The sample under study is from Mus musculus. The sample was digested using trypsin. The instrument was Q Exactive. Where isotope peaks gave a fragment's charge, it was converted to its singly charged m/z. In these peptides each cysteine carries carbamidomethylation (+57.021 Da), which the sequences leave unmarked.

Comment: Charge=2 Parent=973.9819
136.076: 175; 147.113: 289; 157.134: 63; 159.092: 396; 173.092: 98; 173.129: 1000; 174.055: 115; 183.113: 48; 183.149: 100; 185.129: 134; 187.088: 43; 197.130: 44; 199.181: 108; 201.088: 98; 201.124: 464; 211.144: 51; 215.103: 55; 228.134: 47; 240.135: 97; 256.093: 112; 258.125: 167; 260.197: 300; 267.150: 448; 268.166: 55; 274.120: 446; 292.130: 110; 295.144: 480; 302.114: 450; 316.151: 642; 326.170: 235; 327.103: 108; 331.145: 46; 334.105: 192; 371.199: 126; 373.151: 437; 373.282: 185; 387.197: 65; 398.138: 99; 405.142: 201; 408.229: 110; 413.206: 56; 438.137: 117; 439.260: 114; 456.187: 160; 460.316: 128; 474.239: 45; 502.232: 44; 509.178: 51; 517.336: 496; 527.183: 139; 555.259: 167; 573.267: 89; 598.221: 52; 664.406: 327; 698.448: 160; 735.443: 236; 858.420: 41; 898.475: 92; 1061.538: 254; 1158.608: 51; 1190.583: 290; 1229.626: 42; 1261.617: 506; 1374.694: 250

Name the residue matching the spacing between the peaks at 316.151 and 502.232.
The residue matching the gap of 186.081 is tryptophan (W), residue mass 186.079.

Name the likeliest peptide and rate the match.
TVDWALAEYM[Dioxidation]AFGSLLK
P(correct): 90%
Could also be: none close

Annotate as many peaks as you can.
imm. Y = 136.08, y1 = 147.11, int(AL-CO) = 157.13, imm. W = 159.09, int(AE-CO) = 173.09, a2 = 173.13, b2-H2O = 183.11, int(AL) = 185.13, int(AE) = 201.09, b2 = 201.12, int(VD) = 215.10, int(WA) = 258.13, y2 = 260.20, int(DW-CO) = 274.12, int(FGS) = 292.13, int(DW) = 302.11, b3 = 316.15, int(YM[Dioxidation]) = 327.10, int(DWA) = 373.15, y3 = 373.28, int(YM[Dioxidation]A) = 398.14, y4 = 460.32, a4 = 474.24, b4 = 502.23, y5 = 517.34, int(AEYM[Dioxidation]) = 527.18, b5-H2O = 555.26, b5 = 573.27, y6 = 664.41, y7 = 735.44, y8 = 898.48, y9 = 1061.54, y10 = 1190.58, y11 = 1261.62, y12 = 1374.69

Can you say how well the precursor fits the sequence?
m/z calculated: 973.9821. Resulting error: -0.2 ppm.

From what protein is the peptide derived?
2-oxoglutarate dehydrogenase complex component E1 (Ogdh, Q60597), residues 650 to 666 (shared; other genes: 1).

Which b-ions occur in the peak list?
b2, b3, b4 and b5.

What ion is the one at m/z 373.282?
The ion y3 gives the peak at m/z 373.282; it corresponds to the last 3 residues (LLK), charge 1+.